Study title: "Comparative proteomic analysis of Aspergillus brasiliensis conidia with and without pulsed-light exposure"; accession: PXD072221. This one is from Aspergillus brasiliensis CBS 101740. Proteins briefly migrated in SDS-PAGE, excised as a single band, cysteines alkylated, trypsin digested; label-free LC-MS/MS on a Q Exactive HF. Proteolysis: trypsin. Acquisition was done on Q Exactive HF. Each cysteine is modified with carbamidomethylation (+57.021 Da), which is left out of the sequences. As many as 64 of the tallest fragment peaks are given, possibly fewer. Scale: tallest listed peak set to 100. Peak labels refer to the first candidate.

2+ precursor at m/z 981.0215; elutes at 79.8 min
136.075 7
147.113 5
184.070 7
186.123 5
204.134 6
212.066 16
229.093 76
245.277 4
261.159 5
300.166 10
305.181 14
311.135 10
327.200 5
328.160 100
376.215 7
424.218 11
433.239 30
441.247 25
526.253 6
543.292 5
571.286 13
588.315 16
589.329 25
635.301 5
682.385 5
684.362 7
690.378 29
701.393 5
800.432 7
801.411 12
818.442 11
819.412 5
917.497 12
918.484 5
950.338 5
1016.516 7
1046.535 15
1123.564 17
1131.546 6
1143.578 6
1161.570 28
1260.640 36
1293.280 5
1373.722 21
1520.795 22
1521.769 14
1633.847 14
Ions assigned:
| m/z | ion |
|---|---|
| 147.113 | y1 +K |
| 204.134 | y2 +G |
| 305.181 | y3 +T |
| 376.215 | y4 +A |
| 433.239 | y5 +G |
| 589.329 | y7 +GV |
| 690.378 | y8 +T |
| 818.442 | y9 +Q |
| 917.497 | y10 +V |
| 1046.535 | y11 +E |
| 1161.570 | y12 +D |
| 1260.640 | y13 +V |
| 1373.722 | y14 +I |
| 1520.795 | y15 +F |
| 229.093 | b2 +NN |
| 328.160 | b3 +V |
| 441.247 | b4 +L |
| 588.315 | b5 +F |
| 701.393 | b6 +I |
| 186.123 | y2-H2O |
| 800.432 | y9-H2O |
| 801.411 | y9-NH3 |
| 1143.578 | y12-H2O |
| 212.066 | b2-NH3 |
| 311.135 | b3-NH3 |
| 424.218 | b4-NH3 |
| 571.286 | b5-NH3 |
| 684.362 | b6-NH3 |
| 300.166 | a3 |
| 261.159 | internal-LF |
| 327.200 | internal-NVL |
Proposed sequence: NNVLFIVDEVQTGVGATGK
Probability correct: 99%
Modifications: none
Chemical formula: C86H141N23O29
Monoisotopic mass: 1960.0266 Da
Share of listed intensity explained: 83%
Backbone bonds with an ion: 16 of 18
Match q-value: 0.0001
Protein: 4-aminobutyrate aminotransferase (ASPBRDRAFT_133004, A0A1L9UAE8)
Species: Aspergillus brasiliensis
Observed mass: 1960.028 Da